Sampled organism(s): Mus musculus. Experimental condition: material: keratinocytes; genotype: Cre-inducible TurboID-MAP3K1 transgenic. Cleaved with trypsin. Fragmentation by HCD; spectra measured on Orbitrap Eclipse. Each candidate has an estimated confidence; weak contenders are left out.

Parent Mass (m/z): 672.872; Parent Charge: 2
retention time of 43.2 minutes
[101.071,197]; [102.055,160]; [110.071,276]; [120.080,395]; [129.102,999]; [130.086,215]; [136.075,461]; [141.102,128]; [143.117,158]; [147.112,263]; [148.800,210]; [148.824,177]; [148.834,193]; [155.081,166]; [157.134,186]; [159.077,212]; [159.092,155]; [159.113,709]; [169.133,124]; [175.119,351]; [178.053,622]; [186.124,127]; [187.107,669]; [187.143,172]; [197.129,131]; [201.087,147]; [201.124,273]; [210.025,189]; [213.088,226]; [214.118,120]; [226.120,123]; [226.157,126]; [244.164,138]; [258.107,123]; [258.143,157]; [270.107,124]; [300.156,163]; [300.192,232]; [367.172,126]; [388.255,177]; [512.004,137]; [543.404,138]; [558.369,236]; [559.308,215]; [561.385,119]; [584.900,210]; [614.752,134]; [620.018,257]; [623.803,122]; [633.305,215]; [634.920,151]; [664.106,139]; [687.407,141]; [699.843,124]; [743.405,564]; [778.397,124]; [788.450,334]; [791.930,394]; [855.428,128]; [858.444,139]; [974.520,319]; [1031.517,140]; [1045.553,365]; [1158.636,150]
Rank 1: SVLAE[Carbamidomethyl]TEGILQK, 0.90
Modifications: carbamidomethylation on E5 | Intensity explained: 35% | Backbone bonds with an ion: 7 of 11 | Measured neutral mass: 1343.729 Da | Residues whose order the peaks leave open: S1-V2, E7-I9, L10-Q11
What each peak is:
y1: 147.112
y3: 388.255
y6: 687.407
y7: 788.450
y8: 974.520
y9: 1045.553
y10: 1158.636
b2: 187.107
b3: 300.192
y1-H2O: 129.102
y1-NH3: 130.086
y2-NH3: 258.143
a2: 159.113
internal-EGI: 300.156
Imm-Q: 101.071
Imm-E: 102.055